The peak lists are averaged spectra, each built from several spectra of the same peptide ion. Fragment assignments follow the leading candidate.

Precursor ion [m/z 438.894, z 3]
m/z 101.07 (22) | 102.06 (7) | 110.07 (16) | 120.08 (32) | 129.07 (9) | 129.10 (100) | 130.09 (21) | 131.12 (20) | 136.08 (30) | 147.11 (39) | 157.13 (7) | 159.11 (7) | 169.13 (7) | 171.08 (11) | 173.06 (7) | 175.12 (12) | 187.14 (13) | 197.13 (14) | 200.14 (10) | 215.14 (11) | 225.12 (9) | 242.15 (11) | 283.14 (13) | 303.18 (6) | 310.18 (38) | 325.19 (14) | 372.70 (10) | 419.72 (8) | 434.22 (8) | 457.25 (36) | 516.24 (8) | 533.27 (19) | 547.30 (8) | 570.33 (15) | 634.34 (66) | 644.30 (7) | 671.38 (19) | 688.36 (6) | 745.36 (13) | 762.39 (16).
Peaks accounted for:
y1-H2O 129.10
y1 147.11
y2 310.18
y3 457.25
b3-H2O^2 120.08
immonium Y 136.08
immonium Q 101.07
y1-NH3 130.09
y5 671.38
y4 570.33
b2 200.14
b6 516.24
b7 644.30
Possible identities:
1. AKGDSGQTLFYK - very high
Modified residues: none | Chemical formula: C59H91N15O19 | Matched intensity: 52% | Bonds covered: 7 of 11 | Order not shown by the fragments: A1-K2, G3-G6

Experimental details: The biological material was derived from Escherichia coli. Fragmentation by HCD.